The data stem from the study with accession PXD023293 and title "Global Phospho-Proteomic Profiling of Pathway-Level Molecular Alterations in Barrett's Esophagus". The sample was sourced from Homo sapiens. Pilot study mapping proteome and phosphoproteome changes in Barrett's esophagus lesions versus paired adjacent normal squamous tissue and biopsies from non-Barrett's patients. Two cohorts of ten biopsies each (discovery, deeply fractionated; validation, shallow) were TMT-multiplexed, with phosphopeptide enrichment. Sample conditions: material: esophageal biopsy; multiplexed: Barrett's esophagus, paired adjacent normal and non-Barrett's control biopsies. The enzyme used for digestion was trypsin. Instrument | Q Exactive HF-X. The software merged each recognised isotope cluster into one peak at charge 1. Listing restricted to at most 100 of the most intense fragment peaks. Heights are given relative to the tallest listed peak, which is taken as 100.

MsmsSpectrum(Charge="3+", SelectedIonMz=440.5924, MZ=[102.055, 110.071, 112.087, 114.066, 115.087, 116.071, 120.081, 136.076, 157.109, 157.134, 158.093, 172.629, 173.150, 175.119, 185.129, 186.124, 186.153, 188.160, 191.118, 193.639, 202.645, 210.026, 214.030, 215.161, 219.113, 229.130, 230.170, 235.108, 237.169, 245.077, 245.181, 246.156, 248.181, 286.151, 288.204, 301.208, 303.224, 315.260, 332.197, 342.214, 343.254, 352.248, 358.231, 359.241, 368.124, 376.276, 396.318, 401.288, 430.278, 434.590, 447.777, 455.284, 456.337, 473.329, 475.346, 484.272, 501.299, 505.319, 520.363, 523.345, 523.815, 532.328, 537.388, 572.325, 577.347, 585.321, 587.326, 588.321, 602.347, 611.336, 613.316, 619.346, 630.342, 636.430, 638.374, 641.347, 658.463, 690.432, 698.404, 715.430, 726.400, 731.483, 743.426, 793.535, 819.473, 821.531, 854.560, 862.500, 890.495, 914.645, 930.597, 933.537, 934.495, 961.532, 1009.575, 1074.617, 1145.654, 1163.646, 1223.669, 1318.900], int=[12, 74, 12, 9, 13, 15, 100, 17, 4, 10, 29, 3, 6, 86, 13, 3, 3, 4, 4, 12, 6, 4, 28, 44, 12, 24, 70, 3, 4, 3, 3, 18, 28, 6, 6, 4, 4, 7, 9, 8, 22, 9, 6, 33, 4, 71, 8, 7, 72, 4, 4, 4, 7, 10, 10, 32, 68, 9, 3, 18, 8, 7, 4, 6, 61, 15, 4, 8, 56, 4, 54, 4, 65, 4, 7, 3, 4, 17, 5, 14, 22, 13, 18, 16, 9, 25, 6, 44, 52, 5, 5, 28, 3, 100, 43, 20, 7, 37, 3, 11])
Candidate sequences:
1. [+229.1629]-RDELFALAR [0.99]
Intensity explained: 62% | Bond coverage: 8 of 8 | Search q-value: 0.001 | Protein match: NGFI-A-binding protein 1 (NAB1, Q13506) | Residues whose order the peaks leave open: none
Interpreted peaks: y1 175.119, y2 246.156, y3 359.241, y4 430.278, y5 577.347, y6 690.432, y7 819.473, y8 934.495, b1++ 193.639, b2 501.299, b3 630.342, b4 743.426, b5 890.495, b6 961.532, b7 1074.617, b8 1145.654, y1-H2O 157.109, y1-NH3 158.093, y2-NH3 229.130, y3-NH3 342.214, b2-NH3 484.272, b3-NH3 613.316, b4-NH3 726.400, a3 602.347, a4 715.430, a5 862.500, a6 933.537, precursor-H2O+++ 434.590, int(AL-CO) 157.134, int(AL) 185.129, int(FA-CO) 191.118, int(FA) 219.113, int(DE) 245.077, int(LFA) 332.197, imm E 102.055, imm R-NH3 112.087, imm F 120.081, cleaved tag 230.170